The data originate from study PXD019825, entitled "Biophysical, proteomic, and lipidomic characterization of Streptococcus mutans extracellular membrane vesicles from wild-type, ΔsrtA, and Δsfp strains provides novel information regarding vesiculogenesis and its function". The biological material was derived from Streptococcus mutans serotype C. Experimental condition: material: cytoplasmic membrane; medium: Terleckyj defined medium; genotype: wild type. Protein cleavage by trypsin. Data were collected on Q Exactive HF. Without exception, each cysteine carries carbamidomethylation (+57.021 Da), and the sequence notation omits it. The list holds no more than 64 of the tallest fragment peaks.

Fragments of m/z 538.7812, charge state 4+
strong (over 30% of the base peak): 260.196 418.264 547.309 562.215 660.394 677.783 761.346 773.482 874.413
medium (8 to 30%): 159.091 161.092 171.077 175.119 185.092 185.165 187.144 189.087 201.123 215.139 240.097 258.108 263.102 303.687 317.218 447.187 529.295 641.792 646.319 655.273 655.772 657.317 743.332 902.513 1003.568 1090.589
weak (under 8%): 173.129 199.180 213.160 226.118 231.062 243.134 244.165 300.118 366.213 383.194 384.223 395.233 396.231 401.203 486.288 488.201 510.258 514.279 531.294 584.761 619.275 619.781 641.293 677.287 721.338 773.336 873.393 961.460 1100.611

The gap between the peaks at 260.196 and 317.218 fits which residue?
A difference of 57.022 is observed; it matches glycine (G), residue mass 57.021.

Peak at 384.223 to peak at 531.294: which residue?
gap=147.071; residue=phenylalanine (F); residue mass=147.068

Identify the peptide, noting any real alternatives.
KAPSFDDLSTSTEILETGIK
Reliability: 99%

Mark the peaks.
{"internal-ST-CO": 161.09, "internal-ST-H2O": 171.08, "internal-PS": 185.09, "internal-ST": 189.09, "y4-NH3²⁺": 201.12, "internal-EI-CO": 215.14, "internal-DD": 231.06, "internal-EI": 243.13, "y2": 260.20, "internal-FD": 263.10, "y3": 317.22, "b4-H2O": 366.21, "b4": 384.22, "internal-LETG": 401.20, "y4": 418.26, "internal-PSFD": 447.19, "y5-H2O": 529.30, "b5": 531.29, "y5": 547.31, "internal-PSFDD": 562.22, "b6": 646.32, "y6": 660.39, "b7-H2O": 743.33, "b7": 761.35, "y7": 773.48, "y8": 902.51, "b9": 961.46, "y9": 1003.57, "y10": 1090.59}